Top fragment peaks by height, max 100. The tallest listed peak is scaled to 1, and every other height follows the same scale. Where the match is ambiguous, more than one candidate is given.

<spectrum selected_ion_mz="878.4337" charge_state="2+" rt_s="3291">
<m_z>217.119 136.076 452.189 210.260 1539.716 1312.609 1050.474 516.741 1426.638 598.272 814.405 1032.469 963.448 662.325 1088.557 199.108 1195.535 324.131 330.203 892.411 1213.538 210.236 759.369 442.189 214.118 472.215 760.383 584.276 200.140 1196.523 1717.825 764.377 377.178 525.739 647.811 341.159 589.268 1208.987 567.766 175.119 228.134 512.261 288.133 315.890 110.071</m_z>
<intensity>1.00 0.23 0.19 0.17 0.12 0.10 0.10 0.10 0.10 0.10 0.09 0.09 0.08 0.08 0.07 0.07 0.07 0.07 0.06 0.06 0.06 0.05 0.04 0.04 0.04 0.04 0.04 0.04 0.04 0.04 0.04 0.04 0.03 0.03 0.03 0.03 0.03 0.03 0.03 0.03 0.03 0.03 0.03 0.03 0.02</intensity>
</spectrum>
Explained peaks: y2 217.12 | y3 330.20 | b3 324.13 | b4 452.19 | b6 662.33 | b8 892.41 | b9 963.45 | b10 1050.47 | b10(2+) 525.74 | b11 1213.54 | b12 1312.61 | b13 1426.64 | b14 1539.72 | y2-18 199.11 | b10-18 1032.47 | b10-18(2+) 516.74 | b11-18 1195.54 | b11-17 1196.52 | b11-18(2+) 598.27 | b12-18(2+) 647.81 | internal NL-28 200.14 | internal VN 214.12 | internal NL 228.13 | internal YVN 377.18 | imm(H) 110.07 | imm(Y) 136.08
Likeliest peptide: ADHQPLTEASYVNLPT [very strong, 99%]
Backbone bonds with an ion: 10 of 15
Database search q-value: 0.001
Precursor neutral mass: 1754.853 Da
Cleavage: one end was not made by the enzyme

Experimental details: Sample: Homo sapiens. Peptides were generated by digestion with trypsin. Peptides were fragmented with HCD and the spectra were recorded on LTQ Orbitrap.